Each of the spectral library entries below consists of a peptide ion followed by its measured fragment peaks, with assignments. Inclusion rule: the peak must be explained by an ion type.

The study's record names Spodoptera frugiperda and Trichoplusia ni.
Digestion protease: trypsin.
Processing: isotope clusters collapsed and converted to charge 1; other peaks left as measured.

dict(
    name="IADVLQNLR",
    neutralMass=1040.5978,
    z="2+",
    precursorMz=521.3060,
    mass_to_charge=[112.087, 157.133, 158.092, 175.119, 185.128, 185.163, 187.072, 187.107, 200.139, 213.159, 215.102, 228.134, 242.149, 243.109, 271.176, 286.139, 288.202, 300.155, 328.185, 341.216, 356.192, 371.228, 385.219, 399.223, 402.245, 469.274, 512.296, 513.278, 530.304, 626.361, 643.387, 725.430, 742.456, 840.457, 857.482, 910.505, 911.499, 928.519],
    h=[2, 63, 4, 25, 39, 4, 3, 19, 2, 3, 7, 3, 6, 3, 3, 11, 7, 52, 4, 1, 6, 10, 9, 6, 14, 2, 4, 8, 37, 5, 72, 2, 48, 5, 100, 2, 3, 68],
    ion=["imm R-17", "a2", "y1-17", "y1", "b2", "int(VL-28)", "int(AD)", "int(DV-28)", "int(NL-28)", "int(VL)", "int(DV)", "int(NL)", "int(LQ)", "int(QN)", "y2-17", "int(ADV)", "y2", "b3", "int(DVL)", "int(VLQ)", "int(LQN)", "a4", "y3-17", "b4", "y3", "int(LQNL)", "p-18^2", "y4-17", "y4", "y5-17", "y5", "y6-17", "y6", "y7-17", "y7", "y8-18", "y8-17", "y8"]
)
Confidence: secure, 99%

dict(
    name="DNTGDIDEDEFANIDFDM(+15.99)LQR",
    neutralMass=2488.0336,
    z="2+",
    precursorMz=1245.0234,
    mass_to_charge=[120.081, 175.119, 201.123, 216.098, 229.117, 230.077, 245.076, 256.092, 274.103, 286.150, 303.177, 331.122, 370.136, 371.119, 388.147, 416.262, 485.161, 486.148, 499.299, 503.171, 563.297, 598.244, 599.227, 614.326, 616.251, 678.325, 761.395, 825.396, 876.421, 940.423, 989.505, 1053.506, 1103.550, 1167.546, 1174.585, 1238.586, 1321.655, 1450.694, 1514.685, 1565.732, 1694.757, 1809.803],
    h=[17, 100, 12, 14, 13, 53, 20, 17, 42, 10, 30, 19, 15, 16, 11, 19, 32, 44, 63, 37, 33, 12, 18, 26, 10, 21, 60, 48, 82, 79, 30, 27, 70, 42, 71, 42, 47, 24, 17, 13, 19, 28],
    ion=["imm F", "y1", "int(DI-28)", "int(NT)", "int(DI)", "b2", "int(DE)", "int(TGD-18)", "int(TGD)", "y2-17", "y2", "b3", "b4-18", "b4-17", "b4", "y3", "b5-18", "b5-17", "y4-64", "b5", "y4", "b6-18", "b6-17", "y5-64", "b6", "y5", "y6-64", "y6", "y7-64", "y7", "y8-64", "y8", "y9-64", "y9", "y10-64", "y10", "y11-64", "y12-64", "y12", "y13-64", "y14-64", "y15-64"]
)
Confidence: secure, 99%

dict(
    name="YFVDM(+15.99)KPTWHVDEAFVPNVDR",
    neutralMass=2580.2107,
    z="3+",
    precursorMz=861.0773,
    mass_to_charge=[110.071, 120.081, 136.076, 159.091, 175.119, 283.144, 311.138, 583.285, 600.309, 699.377, 846.446, 917.480, 1028.512, 1046.526, 1161.552, 1260.619, 1397.673, 1781.853, 2108.023],
    h=[31, 51, 92, 10, 90, 100, 57, 15, 66, 19, 25, 24, 10, 25, 71, 43, 13, 21, 13],
    ion=["imm H", "imm F", "imm Y", "imm W", "y1", "a2", "b2", "y5-17", "y5", "y6", "y7", "y8", "y9-18", "y9", "y10", "y11", "y12", "y15", "y18-64"]
)
Confidence: secure, 99%

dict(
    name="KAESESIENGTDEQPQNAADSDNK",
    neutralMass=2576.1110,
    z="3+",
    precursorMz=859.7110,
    mass_to_charge=[129.102, 147.113, 198.124, 199.072, 217.082, 226.118, 240.098, 244.092, 244.129, 245.077, 258.108, 261.156, 329.182, 340.162, 355.124, 373.134, 376.183, 411.199, 416.214, 463.213, 482.235, 545.255, 578.240, 597.262, 614.278, 632.289, 649.278, 720.316, 727.366, 745.373, 817.334, 834.358, 856.397, 874.414, 945.390, 962.418, 971.430, 988.458, 1041.460, 1042.446, 1045.476, 1059.470, 1128.508, 1146.525, 1169.517, 1170.503, 1243.540, 1244.528, 1261.556, 1372.584, 1390.589, 1501.639, 1518.658],
    h=[19, 5, 4, 3, 8, 21, 6, 3, 3, 13, 4, 19, 6, 8, 3, 3, 3, 8, 3, 19, 3, 9, 17, 11, 3, 5, 19, 13, 6, 18, 5, 25, 4, 17, 7, 4, 3, 9, 3, 18, 8, 100, 5, 4, 6, 6, 4, 5, 9, 4, 5, 3, 9],
    ion=["y1-18", "y1", "int(QP-28)", "int(ES-18)", "int(ES)", "int(QP)", "int(EQ-18)", "int(EN)", "y2-17", "int(DE)", "int(EQ)", "y2", "b3", "int(PQN)", "int(DEQ-18)", "int(DEQ)", "y3", "int(PQNA)", "b4", "y4", "int(PQNAA)", "b5", "y5", "int(PQNAAD)", "b6-18", "b6", "y6", "y7", "b7-18", "b7", "y8-17", "y8", "b8-18", "b8", "y9-17", "y9", "b9-17", "b9", "y10-18", "y10-17", "b10", "y10", "b11-18", "b11", "y11-18", "y11-17", "b12-18", "b12-17", "b12", "b13-18", "b13", "b14-17", "b14"]
)
Confidence: secure, 99%

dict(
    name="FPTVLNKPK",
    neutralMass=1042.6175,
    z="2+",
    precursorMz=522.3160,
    mass_to_charge=[120.081, 129.102, 130.086, 147.113, 171.113, 173.129, 181.097, 183.113, 185.165, 199.108, 201.123, 213.160, 217.134, 226.154, 228.134, 243.145, 244.166, 245.128, 280.166, 298.176, 328.166, 346.176, 356.229, 372.261, 411.261, 428.251, 486.304, 525.304, 599.388, 653.399, 698.456, 781.496, 799.503, 878.543, 896.557],
    h=[100, 68, 13, 22, 28, 21, 18, 9, 9, 32, 18, 7, 39, 15, 11, 35, 41, 25, 18, 16, 9, 8, 13, 13, 6, 7, 20, 6, 49, 7, 49, 9, 74, 10, 77],
    ion=["imm F", "y1-18", "y1-17", "y1", "int(PT-28)", "int(TV-28)", "int(PT-18)", "int(TV-18)", "int(VL-28)", "int(PT)", "int(TV)", "int(VL)", "a2", "y2-18", "int(LN)", "int(NK)", "y2", "b2", "int(PTV-18)", "int(PTV)", "b3-18", "b3", "int(LNK)", "y3", "int(PTVL)", "int(TVLN)", "y4", "int(PTVLN)", "y5", "int(PTVLNK)", "y6", "y7-18", "y7", "y8-18", "y8"]
)
Confidence: secure, 99%

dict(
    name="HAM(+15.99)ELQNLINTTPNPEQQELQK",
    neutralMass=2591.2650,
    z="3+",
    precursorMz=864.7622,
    mass_to_charge=[110.072, 129.102, 130.086, 147.113, 184.108, 198.088, 209.104, 212.103, 216.098, 228.135, 355.162, 483.221, 485.181, 570.269, 598.265, 612.261, 645.359, 726.324, 773.420, 776.365, 840.365, 889.454, 953.450, 999.510, 1066.538, 1113.550, 1193.584, 1210.607],
    h=[19, 20, 12, 21, 8, 16, 11, 33, 17, 9, 14, 8, 10, 7, 21, 10, 7, 36, 9, 9, 100, 17, 100, 63, 21, 12, 8, 97],
    ion=["imm H", "y1-18", "y1-17", "y1", "int(PN-28)", "int(NT-18)", "b2", "int(PN)", "int(NT)", "int(NL)", "int(PEQ)", "int(PEQQ)", "b4", "a5", "b5", "int(PEQQE)", "y5", "b6", "y6", "b7-64", "b7", "b8-64", "b8", "y8", "b9", "y9", "y10-17", "y10"]
)
Confidence: secure, 99%